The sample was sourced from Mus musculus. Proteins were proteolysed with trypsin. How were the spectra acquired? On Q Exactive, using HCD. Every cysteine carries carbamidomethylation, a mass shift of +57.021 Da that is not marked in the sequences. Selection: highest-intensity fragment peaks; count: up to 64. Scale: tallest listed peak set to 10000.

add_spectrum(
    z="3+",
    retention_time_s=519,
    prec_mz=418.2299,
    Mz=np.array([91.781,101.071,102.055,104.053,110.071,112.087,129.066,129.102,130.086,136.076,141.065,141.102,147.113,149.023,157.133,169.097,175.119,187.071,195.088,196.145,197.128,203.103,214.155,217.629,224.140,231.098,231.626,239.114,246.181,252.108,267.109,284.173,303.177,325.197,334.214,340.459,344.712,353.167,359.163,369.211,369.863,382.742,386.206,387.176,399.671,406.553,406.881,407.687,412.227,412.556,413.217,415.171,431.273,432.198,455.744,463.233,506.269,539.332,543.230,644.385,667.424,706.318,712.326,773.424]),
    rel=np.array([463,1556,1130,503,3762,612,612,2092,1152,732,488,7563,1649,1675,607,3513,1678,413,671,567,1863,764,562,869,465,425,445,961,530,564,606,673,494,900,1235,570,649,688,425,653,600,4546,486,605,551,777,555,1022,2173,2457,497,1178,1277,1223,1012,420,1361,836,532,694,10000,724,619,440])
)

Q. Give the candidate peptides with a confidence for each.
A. QLTHENVQRK (prob. 0.99)

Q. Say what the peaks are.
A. 147.113 is y1, 431.273 is y3, 644.385 is y5, 773.424 is y6, 455.744 is y7(2+), 506.269 is y8(2+), 129.102 is y1-18, 130.086 is y1-17, 224.140 is b2-18, 463.233 is b4-17, 231.626 is b4-18(2+), 706.318 is b6-17, 353.167 is b6-18(2+), 101.071 is a1, 214.155 is a2, 412.227 is parent-18(3+), 412.556 is parent-17(3+), 102.055 is imm. E, 110.071 is imm. H, 112.087 is imm. R-17
Looks chimeric with: HGGYQPSDEHK, charge 3, m/z 418.85; its peaks: 195.088 is b2, 252.108 is b3, 284.173 is y2, 415.171 is b4, 543.230 is b5, 712.326 is y6